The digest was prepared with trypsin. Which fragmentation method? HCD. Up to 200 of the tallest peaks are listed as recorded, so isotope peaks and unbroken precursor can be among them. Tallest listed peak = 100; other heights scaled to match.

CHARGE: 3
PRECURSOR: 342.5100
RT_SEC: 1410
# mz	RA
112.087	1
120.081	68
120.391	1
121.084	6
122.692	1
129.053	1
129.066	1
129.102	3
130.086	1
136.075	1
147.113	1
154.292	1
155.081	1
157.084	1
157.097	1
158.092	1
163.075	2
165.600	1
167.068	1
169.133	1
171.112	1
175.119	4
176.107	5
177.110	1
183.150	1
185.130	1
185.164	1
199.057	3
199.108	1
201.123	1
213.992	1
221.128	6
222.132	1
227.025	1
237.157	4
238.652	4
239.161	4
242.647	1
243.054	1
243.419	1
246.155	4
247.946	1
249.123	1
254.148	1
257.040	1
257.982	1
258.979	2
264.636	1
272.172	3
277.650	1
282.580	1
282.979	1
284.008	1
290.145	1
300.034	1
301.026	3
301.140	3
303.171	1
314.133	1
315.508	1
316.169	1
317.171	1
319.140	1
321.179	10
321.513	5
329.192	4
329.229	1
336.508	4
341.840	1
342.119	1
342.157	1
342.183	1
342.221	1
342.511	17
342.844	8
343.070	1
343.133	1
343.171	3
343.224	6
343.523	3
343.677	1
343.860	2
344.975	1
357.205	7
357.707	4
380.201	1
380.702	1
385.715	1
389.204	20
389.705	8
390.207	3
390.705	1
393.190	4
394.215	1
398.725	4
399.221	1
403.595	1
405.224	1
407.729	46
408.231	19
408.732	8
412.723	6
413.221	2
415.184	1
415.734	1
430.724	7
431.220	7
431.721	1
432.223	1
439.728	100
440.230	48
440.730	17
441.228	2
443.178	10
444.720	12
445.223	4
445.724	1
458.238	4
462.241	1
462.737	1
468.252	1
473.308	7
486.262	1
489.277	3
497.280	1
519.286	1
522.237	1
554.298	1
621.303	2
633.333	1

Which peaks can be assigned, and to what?
439.728: y7++, 120.081: immonium F, 440.230: y7++ M+1, 407.729: y7-CH4SO++, 389.204: y6++, 408.231: y7-CH4SO++ M+1, 440.730: y7++ M+2, 342.511: precursor+++, 321.179: precursor-CH4SO+++, 408.732: y7-CH4SO++ M+2, 342.844: precursor+++ M+1, 389.705: y6++ M+1, 430.724: y7-H2O++, 357.205: y6-CH4SO++, 431.220: y7-NH3++, 221.128: a2, 121.084: immonium F M+1, 321.513: precursor-CH4SO+++ M+1, 329.192: y3-CH4SO, 175.119: y1, 357.707: y6-CH4SO++ M+1, 246.155: y2, 393.190: y3, 458.238: y4-CH4SO, 336.508: precursor-H2O+++, 390.207: y6++ M+2, 621.303: y5, 441.228: y7++ M+3, 431.721: y7-NH3++ M+1, 249.123: b2, 380.201: y6-H2O++, 405.224: b3, 390.705: y6++ M+3, 222.132: a2 M+1, 633.333: b5, 522.237: y4, 432.223: y7-NH3++ M+2, 380.702: y6-H2O++ M+1, 317.171: b5++, 158.092: y1-NH3, 112.087: immonium R-NH3

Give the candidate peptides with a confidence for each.
FTRVEM(+15.99)AR (0.98)